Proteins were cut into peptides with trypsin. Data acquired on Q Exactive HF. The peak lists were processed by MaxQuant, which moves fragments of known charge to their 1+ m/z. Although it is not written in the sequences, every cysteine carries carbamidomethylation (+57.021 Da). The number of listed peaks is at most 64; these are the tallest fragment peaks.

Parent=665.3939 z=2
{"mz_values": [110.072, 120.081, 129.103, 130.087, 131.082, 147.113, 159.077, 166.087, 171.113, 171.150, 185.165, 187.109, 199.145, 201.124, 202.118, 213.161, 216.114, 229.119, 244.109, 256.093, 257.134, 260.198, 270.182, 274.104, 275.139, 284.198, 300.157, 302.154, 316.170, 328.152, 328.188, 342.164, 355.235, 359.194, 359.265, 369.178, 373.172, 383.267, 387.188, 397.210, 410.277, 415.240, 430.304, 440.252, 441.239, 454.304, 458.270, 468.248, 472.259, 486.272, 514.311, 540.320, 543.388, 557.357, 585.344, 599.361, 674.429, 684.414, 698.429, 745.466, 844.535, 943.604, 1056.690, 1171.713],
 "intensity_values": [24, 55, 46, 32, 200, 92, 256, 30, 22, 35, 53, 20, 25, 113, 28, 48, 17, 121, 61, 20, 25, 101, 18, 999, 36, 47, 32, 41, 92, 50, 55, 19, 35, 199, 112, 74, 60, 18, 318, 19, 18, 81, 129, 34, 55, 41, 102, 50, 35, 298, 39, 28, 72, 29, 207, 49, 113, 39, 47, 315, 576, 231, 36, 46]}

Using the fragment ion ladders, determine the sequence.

Precursor: m/z 665.3939; charge: 2+; neutral mass: 1328.773 Da.

y ladder (C-terminus first), start = water + proton (19.018):
y1 147.113: +128.095 = K
y2 260.198: +113.085 = L/I
y3 359.265: +99.067 = V
y4 430.304: +71.039 = A
y5 543.388: +113.084 = L/I
y6 674.429: +131.041 = M
y7 745.466: +71.037 = A
y8 844.535: +99.069 = V
y9 943.604: +99.069 = V
y10 1056.690: +113.086 = L/I
y11 1171.713: +115.023 = D
Subtract the last y ion from the whole peptide (MH+): 158.07 = possibly A + S, or G + T (order not shown)

In the b series, reading runs from the N-terminus and begins at a proton (1.007):
b2 159.077: +158.070 = possibly A + S, or G + T (order not shown)
b3 274.104: +115.027 = D
b4 387.188: +113.084 = L/I

So far the sequence reads [158.070]DLVVAMLAVLK, with masses in place of the unread parts. L = Leu or Ile.

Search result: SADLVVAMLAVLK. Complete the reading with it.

158.070 Da is SA, whose residues add up to 158.069.
Calculated mass 1328.774 Da; observed 1328.773 Da.

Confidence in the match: 99%
Peak assignments:
ion	m/z
b3	274.104
y8	844.535
b4	387.188
y7	745.466
b2	159.077
y9	943.604
a2	131.082
a4	359.194
y4	430.304
int. DL	229.119
int. DL-CO	201.124
y6	674.429
y3	359.265
y2	260.198
y1	147.113
int. AML	316.170
int. VAML	415.240
b4-H2O	369.178
y5	543.388
int. DLV	328.188
int. LV-CO	185.165
b5-H2O	468.248
int. LV	213.161
int. LAV	284.198
y11	1171.713
y1-H2O	129.103
int. VAM	302.154
y10	1056.690
int. VV-CO	171.150
int. ADL	300.157
y1-NH3	130.087
int. VV	199.145
int. VA	171.113
b3-H2O	256.093
int. LVVA	383.267
int. VVA	270.182